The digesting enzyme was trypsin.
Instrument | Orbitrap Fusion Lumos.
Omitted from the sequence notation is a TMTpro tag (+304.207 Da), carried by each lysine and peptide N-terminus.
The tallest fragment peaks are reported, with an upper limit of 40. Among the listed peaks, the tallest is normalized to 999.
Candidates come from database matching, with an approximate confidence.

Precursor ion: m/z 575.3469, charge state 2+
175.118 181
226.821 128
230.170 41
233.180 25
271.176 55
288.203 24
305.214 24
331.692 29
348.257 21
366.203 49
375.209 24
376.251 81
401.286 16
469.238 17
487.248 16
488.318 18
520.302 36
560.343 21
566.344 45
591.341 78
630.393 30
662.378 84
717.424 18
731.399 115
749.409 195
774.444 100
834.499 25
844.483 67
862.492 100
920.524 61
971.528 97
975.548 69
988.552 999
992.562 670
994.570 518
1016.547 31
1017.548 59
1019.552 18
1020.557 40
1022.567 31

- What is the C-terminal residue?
  Arginine, R.

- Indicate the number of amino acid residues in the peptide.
  Its length is 9 residues.

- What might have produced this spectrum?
  AGSAASLIR, 99%

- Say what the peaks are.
  y1 at 175.118 | y2-NH3 at 271.176 | y2 at 288.203 | tag ion at 305.214 | a1 at 348.257 | b1 at 376.251 | y3 at 401.286 | y4 at 488.318 | b3 at 520.302 | prec-H2O^2 at 566.344 | b4 at 591.341 | y6 at 630.393 | b5 at 662.378 | y7 at 717.424 | b6-H2O at 731.399 | b6 at 749.409 | y8 at 774.444 | a7 at 834.499 | b7-H2O at 844.483 | b7 at 862.492

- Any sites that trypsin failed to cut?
  Missed sites: 0.

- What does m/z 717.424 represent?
  At m/z 717.424 the ion is y7, which denotes the last 7 residues (SAASLIR), charge 1+.

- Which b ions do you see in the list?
  b1, b3, b4, b5, b6 and b7.